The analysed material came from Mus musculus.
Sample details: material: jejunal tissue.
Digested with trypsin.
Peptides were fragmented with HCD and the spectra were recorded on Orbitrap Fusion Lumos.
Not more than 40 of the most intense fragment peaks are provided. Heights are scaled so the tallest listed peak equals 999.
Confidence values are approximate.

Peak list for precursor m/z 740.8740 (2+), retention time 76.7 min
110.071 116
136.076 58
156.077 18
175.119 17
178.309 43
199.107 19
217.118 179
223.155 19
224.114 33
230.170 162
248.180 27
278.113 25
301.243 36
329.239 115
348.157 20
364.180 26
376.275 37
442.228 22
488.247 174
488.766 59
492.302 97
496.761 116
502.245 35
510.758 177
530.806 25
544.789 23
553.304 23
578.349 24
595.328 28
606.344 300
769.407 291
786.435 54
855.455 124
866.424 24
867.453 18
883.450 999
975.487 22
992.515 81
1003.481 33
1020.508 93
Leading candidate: (tmt)-VYNYNHLMPT
ID confidence: 0.99
Alternative assignments: nothing close
Modifications: a TMT 6/10/11-plex tag on the N-terminus
Mass error: -3.3 ppm
Share of listed intensity explained: 79%
Taxon: Mus musculus
Measured neutral mass: 1479.733 Da
Fragment matches:
ion	m/z
H immonium	110.071
Y immonium	136.076
y2-H2O	199.107
y2	217.118
tag ion	230.170
int. YN	278.113
a1	301.243
b1	329.239
y3	348.157
b2	492.302
b6-NH3++	502.245
b6++	510.758
a3	578.349
b3	606.344
b4	769.407
a5	855.455
b5-NH3	866.424
b5	883.450
a6	992.515
b6-NH3	1003.481
b6	1020.508